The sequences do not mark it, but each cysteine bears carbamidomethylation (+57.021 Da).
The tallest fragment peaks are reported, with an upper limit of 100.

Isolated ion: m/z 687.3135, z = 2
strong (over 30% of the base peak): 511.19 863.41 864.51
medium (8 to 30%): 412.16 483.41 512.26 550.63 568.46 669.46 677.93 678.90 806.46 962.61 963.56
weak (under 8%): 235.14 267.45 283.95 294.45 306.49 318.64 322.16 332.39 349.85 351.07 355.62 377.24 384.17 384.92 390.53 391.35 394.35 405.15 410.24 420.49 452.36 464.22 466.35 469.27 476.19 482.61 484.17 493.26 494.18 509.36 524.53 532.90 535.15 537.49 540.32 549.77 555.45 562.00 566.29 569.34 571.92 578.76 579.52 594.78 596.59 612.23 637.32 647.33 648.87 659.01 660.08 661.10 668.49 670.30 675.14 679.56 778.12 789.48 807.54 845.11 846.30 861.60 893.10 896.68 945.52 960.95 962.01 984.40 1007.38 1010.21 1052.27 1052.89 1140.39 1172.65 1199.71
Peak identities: 806.46 -> y6, 863.41 -> y7 +G, 962.61 -> y8 +V, 550.63 -> y9^2+ +H, 659.01 -> y11^2+ +CG, 412.16 -> b4, 511.19 -> b5 +V, 568.46 -> b6 +G, 1199.71 -> b11, 789.48 -> y6-NH3, 493.26 -> b5-H2O, 647.33 -> b7-H2O, 384.17 -> a4, 483.41 -> a5, 540.32 -> a6, 637.32 -> a7, 512.26 -> b5 M+1, 569.34 -> b6 M+1, 807.54 -> y6 M+1, 864.51 -> y7 M+1
Potential peptides:
1. GCGHVGPINCFR (confident)
Chemical formula: C57H88N20O16S2 | Backbone bonds with an ion: 6 of 11 | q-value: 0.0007 | Observed mass: 1372.612 Da | Stretches of unproven order: C2-G3, P7-F11

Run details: The specimen is from Verticillium longisporum. The sample: strain: Vl43; material: culture supernatant (exoproteome); medium: simulated xylem medium; time: 4 days in test medium after 4 days pre-culture. Protein digestion was performed with trypsin. Instrument and fragmentation method: LTQ Orbitrap Velos, CID. Fragment masses are of low resolution, good to about 0.5 m/z.